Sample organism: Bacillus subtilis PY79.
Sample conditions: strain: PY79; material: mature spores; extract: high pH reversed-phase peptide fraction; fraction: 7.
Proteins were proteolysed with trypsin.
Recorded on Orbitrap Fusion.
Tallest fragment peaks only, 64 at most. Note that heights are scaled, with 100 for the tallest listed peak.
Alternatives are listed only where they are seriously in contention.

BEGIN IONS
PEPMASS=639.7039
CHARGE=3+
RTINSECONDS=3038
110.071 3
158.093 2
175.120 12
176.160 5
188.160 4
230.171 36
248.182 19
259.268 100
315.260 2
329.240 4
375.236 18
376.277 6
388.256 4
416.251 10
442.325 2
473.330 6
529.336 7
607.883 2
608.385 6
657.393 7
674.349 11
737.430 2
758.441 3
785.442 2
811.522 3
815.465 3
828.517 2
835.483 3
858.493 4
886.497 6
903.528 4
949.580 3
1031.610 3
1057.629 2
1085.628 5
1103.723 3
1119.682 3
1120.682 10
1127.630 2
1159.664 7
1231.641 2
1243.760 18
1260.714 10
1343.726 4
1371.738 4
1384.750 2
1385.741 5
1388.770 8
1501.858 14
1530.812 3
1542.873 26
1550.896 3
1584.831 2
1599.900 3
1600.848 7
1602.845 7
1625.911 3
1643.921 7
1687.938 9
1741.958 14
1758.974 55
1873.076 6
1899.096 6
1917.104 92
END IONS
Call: (tmt)-WLQTGAK(tmt)PSDTVR (prob. 99%)
Mods: a TMT 6/10/11-plex tag on the N-terminus and a TMT 6/10/11-plex tag on K7
Formula: C80[13C]8H143N21[15N]2O24
Error: +0.7 ppm
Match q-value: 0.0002
Source protein: Small ribosomal subunit protein bS16 (rpsP, P21474)
Residues: 59-71
Protein's organism: Bacillus subtilis
Marked peaks: 158.093 y(1)-NH3, 175.120 y(1), 230.171 cleaved tag, 375.236 y(3), 388.256 a(1), 416.251 b(1), 529.336 b(2), 657.393 b(3), 674.349 y(6), 758.441 b(4), 815.465 b(5), 886.497 b(6), 1031.610 y(7), 1085.628 y(8)-NH3, 1159.664 y(9), 1243.760 b(7), 1260.714 y(10), 1371.738 y(11)-NH3, 1388.770 y(11), 1501.858 y(12), 1542.873 b(10), 1625.911 b(11)-H2O, 1643.921 b(11), 1917.104 prec